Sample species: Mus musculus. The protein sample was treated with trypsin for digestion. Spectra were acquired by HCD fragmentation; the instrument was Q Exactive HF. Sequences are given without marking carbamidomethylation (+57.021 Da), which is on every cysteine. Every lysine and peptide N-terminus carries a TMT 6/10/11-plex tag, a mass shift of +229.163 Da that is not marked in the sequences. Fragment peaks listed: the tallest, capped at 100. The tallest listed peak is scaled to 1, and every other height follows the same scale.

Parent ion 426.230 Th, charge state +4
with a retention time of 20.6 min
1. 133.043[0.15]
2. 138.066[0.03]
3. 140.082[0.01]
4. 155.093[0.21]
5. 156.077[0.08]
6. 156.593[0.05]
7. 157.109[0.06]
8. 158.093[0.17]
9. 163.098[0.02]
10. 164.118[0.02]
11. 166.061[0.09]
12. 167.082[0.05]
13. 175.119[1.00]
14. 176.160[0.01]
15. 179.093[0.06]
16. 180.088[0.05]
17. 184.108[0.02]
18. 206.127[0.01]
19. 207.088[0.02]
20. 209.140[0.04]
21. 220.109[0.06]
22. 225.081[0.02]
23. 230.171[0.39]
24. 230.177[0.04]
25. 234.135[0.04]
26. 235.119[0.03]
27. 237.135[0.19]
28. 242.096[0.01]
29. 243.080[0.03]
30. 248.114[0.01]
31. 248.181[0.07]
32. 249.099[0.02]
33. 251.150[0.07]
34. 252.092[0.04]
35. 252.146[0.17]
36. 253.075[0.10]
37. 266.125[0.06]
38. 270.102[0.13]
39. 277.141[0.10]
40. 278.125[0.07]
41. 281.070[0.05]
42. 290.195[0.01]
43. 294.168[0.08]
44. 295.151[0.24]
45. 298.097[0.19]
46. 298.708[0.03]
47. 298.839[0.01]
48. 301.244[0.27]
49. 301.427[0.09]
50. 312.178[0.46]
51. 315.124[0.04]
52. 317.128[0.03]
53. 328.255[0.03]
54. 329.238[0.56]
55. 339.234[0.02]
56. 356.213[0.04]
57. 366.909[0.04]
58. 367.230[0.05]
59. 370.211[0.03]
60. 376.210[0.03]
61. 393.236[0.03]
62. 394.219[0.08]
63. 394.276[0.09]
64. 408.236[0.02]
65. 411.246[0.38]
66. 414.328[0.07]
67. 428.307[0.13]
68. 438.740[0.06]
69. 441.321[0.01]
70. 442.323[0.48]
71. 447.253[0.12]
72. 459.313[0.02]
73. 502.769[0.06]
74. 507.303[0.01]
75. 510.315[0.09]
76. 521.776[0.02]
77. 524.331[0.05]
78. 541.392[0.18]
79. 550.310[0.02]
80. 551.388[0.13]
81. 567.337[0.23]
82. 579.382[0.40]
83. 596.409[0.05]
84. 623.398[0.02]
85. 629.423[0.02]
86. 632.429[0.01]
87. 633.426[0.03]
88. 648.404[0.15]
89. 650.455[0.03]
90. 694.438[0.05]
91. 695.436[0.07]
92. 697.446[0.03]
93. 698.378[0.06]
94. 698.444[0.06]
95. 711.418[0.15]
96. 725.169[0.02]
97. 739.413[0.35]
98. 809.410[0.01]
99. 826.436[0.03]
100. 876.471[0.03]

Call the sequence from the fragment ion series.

With a charge of 4+, the precursor at m/z 426.230 amounts to 1700.891 Da as a neutral molecule.

y series | from C-terminus | start H2O + H+ (19.018):
y1 175.119: +156.101 = R
y2 312.178: +137.059 = H
y3 411.246: +99.068 = V
y4 510.315: +99.069 = V
y5 567.337: +57.022 = G
y6 698.378: +131.041 = M
y7 826.436: +128.058 = Q
Interval from the last y ion to the full peptide (MH+): 875.46 = a gap, left open

b series, N-terminal residue first, counted from a proton (1.007):
b1 329.238: +328.231 = V with the terminal +229.16
b2 442.323: +113.085 = L/I
b3 579.382: +137.059 = H
b4 739.413: +160.031 = C(+57.02)
b5 876.471: +137.058 = H

The match is VLHCHQMGVVHR (calculated mass 1700.892 Da). Caveat: nothing in these steps tells L from I.

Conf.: near certain
Labelled peaks: [(175.12, "y1"), (312.18, "y2"), (156.59, "y2²⁺"), (411.25, "y3"), (206.13, "y3²⁺"), (510.32, "y4"), (567.34, "y5"), (698.38, "y6"), (826.44, "y7"), (329.24, "b1"), (442.32, "b2"), (579.38, "b3"), (290.20, "b3²⁺"), (739.41, "b4"), (370.21, "b4²⁺"), (876.47, "b5"), (438.74, "b5²⁺"), (502.77, "b6²⁺"), (157.11, "y1-H2O"), (158.09, "y1-NH3"), (294.17, "y2-H2O"), (295.15, "y2-NH3"), (393.24, "y3-H2O"), (394.22, "y3-NH3"), (550.31, "y5-NH3"), (809.41, "y7-NH3"), (301.24, "a1"), (414.33, "a2"), (551.39, "a3"), (711.42, "a4"), (209.14, "int(VH-CO)"), (237.14, "int(VH)"), (251.15, "int(LH)"), (266.13, "int(HQ)"), (270.10, "int(HC-CO)"), (298.10, "int(HC)"), (317.13, "int(QMG)"), (133.04, "Imm-C(cam)"), (230.17, "whole tag")]